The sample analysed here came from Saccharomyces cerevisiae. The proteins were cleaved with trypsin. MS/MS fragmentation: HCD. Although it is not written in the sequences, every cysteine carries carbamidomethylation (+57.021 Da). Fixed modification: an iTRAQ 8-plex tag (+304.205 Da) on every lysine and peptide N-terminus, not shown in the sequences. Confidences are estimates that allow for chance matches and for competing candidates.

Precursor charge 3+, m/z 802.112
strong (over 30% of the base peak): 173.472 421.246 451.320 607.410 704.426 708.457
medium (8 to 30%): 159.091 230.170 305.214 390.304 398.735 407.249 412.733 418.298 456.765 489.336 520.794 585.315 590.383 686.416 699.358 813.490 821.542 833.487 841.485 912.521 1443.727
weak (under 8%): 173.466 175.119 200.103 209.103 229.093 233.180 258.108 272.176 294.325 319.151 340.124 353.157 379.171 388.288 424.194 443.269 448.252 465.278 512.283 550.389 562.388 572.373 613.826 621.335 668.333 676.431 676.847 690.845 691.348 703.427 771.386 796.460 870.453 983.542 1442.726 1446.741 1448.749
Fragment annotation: 159.091 Imm-W, 200.103 AQ internal, 209.103 HA internal, 229.093 GGN internal, 258.108 QE internal, 305.214 intact tag, 353.157 TNH internal, 390.304 a1, 412.733 b5-17^2, 418.298 b1, 421.246 b5^2, 424.194 ATNH internal, 448.252 b6-17^2, 451.320 y1, 456.765 b6^2, 489.336 b2, 512.283 b7-17^2, 520.794 b7^2, 550.389 y2, 562.388 a3, 572.373 b3-18, 585.315 b8^2, 590.383 b3, 607.410 y3, 613.826 b9^2, 676.431 a4, 686.416 b4-18, 690.845 b11-17^2, 691.348 b11-17^2 M+1, 699.358 b11^2, 704.426 b4, 708.457 y4, 813.490 a5, 821.542 y5, 841.485 b5, 912.521 b6
Sequences that fit: {"IATNHAQEGGNWLTGVK": "very strong"}
Elemental formula: C92[13C]14H170N30[15N]2O31; Theoretical neutral mass: 2403.3120 Da; Cleavages seen: 15 of 16; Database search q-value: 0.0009; From protein: Protein transport protein SEC31 (SEC31, P38968); Residues: 1246-1262; Neutral mass: 2403.314 Da; Order not fixed by the main ion series: G10-N11